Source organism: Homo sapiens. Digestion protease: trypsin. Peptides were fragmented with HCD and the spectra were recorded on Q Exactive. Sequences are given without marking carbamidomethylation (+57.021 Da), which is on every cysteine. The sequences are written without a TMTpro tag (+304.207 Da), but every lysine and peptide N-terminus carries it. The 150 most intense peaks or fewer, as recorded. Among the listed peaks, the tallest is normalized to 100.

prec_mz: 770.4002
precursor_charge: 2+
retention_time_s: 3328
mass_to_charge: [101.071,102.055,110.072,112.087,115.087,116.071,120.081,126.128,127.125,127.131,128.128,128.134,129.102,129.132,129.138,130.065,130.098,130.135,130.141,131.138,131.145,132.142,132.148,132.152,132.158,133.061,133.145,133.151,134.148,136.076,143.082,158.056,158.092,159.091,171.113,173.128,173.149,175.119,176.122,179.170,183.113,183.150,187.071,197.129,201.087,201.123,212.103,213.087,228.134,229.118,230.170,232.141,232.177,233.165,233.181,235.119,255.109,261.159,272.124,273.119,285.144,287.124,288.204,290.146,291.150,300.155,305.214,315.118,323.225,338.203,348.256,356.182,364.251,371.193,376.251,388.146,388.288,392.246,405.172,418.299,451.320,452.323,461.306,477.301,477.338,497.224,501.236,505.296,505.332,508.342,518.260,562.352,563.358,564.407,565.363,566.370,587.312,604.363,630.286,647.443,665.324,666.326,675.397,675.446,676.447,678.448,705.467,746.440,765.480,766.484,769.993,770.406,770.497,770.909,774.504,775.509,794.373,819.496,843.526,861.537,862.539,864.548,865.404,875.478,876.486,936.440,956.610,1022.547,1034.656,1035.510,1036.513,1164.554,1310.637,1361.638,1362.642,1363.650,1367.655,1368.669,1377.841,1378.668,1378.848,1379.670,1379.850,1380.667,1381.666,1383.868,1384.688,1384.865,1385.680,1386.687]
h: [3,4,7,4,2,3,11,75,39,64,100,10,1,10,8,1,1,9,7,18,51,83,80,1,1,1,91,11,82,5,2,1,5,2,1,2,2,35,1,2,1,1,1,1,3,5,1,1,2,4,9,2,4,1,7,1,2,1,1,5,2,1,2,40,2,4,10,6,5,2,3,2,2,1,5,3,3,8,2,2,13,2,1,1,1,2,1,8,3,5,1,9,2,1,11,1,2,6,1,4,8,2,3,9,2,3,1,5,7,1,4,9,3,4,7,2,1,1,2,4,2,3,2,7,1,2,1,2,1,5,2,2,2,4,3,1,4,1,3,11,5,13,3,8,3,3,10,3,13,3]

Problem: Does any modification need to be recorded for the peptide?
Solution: The answer is yes: deamidation on N9.

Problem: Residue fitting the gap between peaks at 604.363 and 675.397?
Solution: The spacing of 71.034 matches alanine (A), whose residue mass is 71.037.

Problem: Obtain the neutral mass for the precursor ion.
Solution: With 1.00728 as the proton mass, (m/z − 1.00728) × 2 = 1538.786 Da.

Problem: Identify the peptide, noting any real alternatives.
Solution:
#1 AEVAAEFLN(deam)DR	near certain

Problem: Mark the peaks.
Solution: Imm-E = 102.06 | Imm-R-NH3 = 112.09 | Imm-F = 120.08 | reporter = 126.13 | reporter = 127.13 | reporter = 127.13 | reporter = 128.13 | reporter = 128.13 | reporter = 129.13 | reporter = 129.14 | reporter = 130.14 | reporter = 130.14 | reporter = 131.14 | reporter = 131.15 | reporter = 132.14 | reporter = 132.15 | reporter = 132.15 | reporter = 133.15 | reporter = 133.15 | reporter = 134.15 | y(1)-NH3 = 158.09 | y(1) = 175.12 | y(1) 13C = 176.12 | int AAE = 272.12 | y(2)-NH3 = 273.12 | y(2) = 290.15 | y(2) 13C = 291.15 | int EVA = 300.16 | tag ion = 305.21 | a(1) = 348.26 | int EVAA = 371.19 | b(1) = 376.25 | y(3)-NH3 = 388.15 | y(3) = 405.17 | a(2) = 477.30 | y(4)-NH3 = 501.24 | b(2) = 505.30 | y(4) = 518.26 | b(3) = 604.36 | y(5) = 665.32 | y(5) 13C = 666.33 | b(4) = 675.40 | b(5) = 746.44 | prec^2 = 770.41 | prec^2 13C = 770.91 | y(6) = 794.37 | y(7) = 865.40 | b(6) = 875.48 | b(6) 13C = 876.49 | y(8) = 936.44 | b(7) = 1022.55 | y(9) = 1035.51 | y(9) 13C = 1036.51 | y(10) = 1164.55